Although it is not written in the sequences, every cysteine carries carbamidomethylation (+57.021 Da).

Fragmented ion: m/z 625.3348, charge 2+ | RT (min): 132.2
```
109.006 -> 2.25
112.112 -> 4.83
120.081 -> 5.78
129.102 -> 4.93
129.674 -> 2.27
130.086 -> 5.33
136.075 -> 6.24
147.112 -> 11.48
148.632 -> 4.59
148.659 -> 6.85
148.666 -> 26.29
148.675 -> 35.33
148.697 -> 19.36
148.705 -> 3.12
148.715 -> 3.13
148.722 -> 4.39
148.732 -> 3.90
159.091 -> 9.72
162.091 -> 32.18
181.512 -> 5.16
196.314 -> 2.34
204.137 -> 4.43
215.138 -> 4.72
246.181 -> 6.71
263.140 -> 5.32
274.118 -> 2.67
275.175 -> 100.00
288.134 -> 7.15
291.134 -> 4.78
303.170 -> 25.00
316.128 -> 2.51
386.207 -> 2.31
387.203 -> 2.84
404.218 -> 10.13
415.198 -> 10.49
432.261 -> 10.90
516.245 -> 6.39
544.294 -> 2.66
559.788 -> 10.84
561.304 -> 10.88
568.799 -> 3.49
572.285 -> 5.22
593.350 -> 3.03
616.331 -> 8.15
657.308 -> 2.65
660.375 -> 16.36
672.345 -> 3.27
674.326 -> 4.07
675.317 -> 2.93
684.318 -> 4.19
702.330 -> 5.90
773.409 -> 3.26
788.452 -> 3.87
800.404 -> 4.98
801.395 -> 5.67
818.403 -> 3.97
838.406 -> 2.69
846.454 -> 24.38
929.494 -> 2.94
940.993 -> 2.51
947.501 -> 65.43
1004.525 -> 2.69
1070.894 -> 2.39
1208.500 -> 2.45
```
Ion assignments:
mz,ion
275.175,a2
947.501,y7
303.170,b2
846.454,y6
660.375,y5
147.112,y1
432.261,y3
561.304,y4
415.198,int. WVE
404.218,b3
159.091,imm. W
616.331,precursor-H2O 2+
288.134,int. TW
246.181,y2
516.245,int. TWVE
136.075,imm. Y
130.086,y1-NH3
572.285,b4-H2O
800.404,b6-H2O
129.102,y1-H2O
112.112,a1
818.403,b6
929.494,y7-H2O
387.203,int. TWV
316.128,int. EW
386.207,b3-H2O
Match: [Delta:H(2)C(2)]-LYTWVEWVK
P(correct): 0.55
Precursor neutral mass: 1248.655 Da

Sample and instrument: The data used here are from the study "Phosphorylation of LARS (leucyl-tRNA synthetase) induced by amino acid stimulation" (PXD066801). Origin (species): Homo sapiens. Experimental condition: strain: HEK293T; material: cells; genotype: overexpression of FLAG-tagged LARS; extract: anti-FLAG affinity purification, in-gel digest of LARS band. Proteolytic enzyme: trypsin. The spectra were recorded on Orbitrap Eclipse.